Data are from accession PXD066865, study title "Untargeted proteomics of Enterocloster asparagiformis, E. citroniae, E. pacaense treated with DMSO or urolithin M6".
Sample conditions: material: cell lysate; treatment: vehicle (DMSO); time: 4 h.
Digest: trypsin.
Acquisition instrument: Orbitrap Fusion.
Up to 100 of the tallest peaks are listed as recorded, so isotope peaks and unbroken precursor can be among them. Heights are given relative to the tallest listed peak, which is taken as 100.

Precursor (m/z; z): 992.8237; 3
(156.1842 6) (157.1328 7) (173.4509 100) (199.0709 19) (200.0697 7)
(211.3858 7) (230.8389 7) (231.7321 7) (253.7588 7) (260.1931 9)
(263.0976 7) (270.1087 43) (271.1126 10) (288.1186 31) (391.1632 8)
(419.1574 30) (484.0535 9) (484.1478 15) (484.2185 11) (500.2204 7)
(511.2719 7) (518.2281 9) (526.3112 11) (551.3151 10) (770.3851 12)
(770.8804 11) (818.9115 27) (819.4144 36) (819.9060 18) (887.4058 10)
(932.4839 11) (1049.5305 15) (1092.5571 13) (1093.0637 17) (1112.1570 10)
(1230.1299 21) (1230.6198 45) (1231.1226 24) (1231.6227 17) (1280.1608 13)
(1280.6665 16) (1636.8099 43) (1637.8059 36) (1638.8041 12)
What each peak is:
* 199.0709 = b2-H2O
* 260.1931 = y2
* 270.1087 = b3-H2O
* 271.1126 = b3-H2O M+1
* 288.1186 = b3
* 391.1632 = a4
* 419.1574 = b4
* 500.2204 = b5-H2O
* 518.2281 = b5
* 551.3151 = y5
* 770.3851 = y13^2+
* 770.8804 = y13^2+ M+1
* 818.9115 = y14^2+
* 819.4144 = y14^2+ M+1
* 1092.5571 = y19^2+
* 1093.0637 = y19^2+ M+1
* 1230.1299 = y21^2+
* 1636.8099 = y14
* 1637.8059 = y14 M+1
* 1638.8041 = y14 M+2
Proposed sequence: DTAMVFQSYALLPHYNVFDNVAYGLK, 90%
Mods: none
Calculated mass: 2975.4528 Da
Mass error: -1.2 ppm
Bonds covered: 8 of 25
Measured neutral mass: 2975.449 Da
Residues whose order the peaks leave open: D1-A3, F6-Q7, S8-L12, H14-V21, A22-G24, L25-K26